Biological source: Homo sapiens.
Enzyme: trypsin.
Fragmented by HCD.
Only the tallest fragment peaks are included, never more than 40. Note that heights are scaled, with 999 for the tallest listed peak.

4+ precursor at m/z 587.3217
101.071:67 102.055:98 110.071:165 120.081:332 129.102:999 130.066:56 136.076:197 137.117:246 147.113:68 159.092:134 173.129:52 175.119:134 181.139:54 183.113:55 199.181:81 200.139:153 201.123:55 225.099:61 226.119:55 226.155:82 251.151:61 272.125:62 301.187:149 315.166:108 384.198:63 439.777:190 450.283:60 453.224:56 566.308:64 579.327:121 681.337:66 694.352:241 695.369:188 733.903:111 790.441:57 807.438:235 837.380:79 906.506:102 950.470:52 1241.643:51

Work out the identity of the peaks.
175.119,y1
450.283,y3
579.327,y4
694.352,y5
807.438,y6
906.506,y7
1241.643,y10
733.903,y12++
790.441,y13++
200.139,b2
315.166,b3
384.198,b7++
183.113,b2-NH3
453.224,internal PFAH
566.308,internal PFAHL
102.055,imm E
110.071,imm H
120.081,imm F

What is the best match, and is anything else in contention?
AKDPFAHLPKSTFVLDEFKR
How sure: 99%
Other candidates: none close

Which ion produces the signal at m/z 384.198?
m/z 384.198 is due to b7++, that is, the first 7 residues (AKDPFAH), charge 2+.

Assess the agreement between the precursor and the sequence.
Expected m/z 587.3206; deviation +1.9 ppm.

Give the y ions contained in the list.
y1, y3, y4, y5, y6, y7, y10, y12 and y13.

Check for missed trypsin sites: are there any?
The count is 3, after K2, K10 and K19.